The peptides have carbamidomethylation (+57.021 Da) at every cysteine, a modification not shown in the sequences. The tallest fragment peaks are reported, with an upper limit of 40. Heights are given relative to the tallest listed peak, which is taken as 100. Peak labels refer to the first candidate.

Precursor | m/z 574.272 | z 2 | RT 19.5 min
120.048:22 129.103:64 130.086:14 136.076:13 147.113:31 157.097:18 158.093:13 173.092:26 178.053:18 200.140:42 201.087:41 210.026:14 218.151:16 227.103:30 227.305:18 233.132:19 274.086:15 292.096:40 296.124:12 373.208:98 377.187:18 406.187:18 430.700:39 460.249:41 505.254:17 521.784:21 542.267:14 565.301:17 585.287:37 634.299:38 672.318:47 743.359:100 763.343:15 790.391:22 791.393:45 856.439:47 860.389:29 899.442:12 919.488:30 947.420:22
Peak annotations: 129.103 = y1-H2O, 130.086 = y1-NH3, 147.113 = y1, 274.086 = b3-H2O, 292.096 = b3, 373.208 = y3, 542.267 = parent-CH4SO++, 585.287 = y5, 672.318 = y6, 743.359 = y7, 856.439 = y8
Candidates, best first:
1. GSM[Oxidation]IASPDPEK - 90%
Theoretical neutral mass: 1146.5227 Da
Intensity explained: 42%
Cleavages seen: 6 of 10

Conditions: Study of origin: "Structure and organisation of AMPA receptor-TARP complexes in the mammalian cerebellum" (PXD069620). The specimen is from Sus scrofa domesticus. Native AMPA receptor complexes were purified from pig cerebellar synaptosomes with a GluA4-selective nanobody and analysed by label-free semi-quantitative proteomics to define core subunit and auxiliary subunit (TARP) composition. Triplicate purifications compared digitonin solubilisation, solubilisation with LMNG, and digitonin solubilisation after immunodepletion of GluA2. Synaptosomes were solubilised in digitonin or LMNG, with optional anti-GluA2 pre-depletion, then GluA4 complexes were purified by nanobody. Eluates were reduced, alkylated and trypsin-digested, then desalted on stage tips. Nano-LC C18 Q Exactive Plus DDA top15; MaxQuant LFQ/iBAQ. Sample details: material: cerebellar synaptosome AMPA receptor complexes; treatment: GluA4 nanobody (Nb74) pull-down. Peptides were produced with trypsin as the protease. How were the spectra acquired? On Q Exactive Plus, using HCD.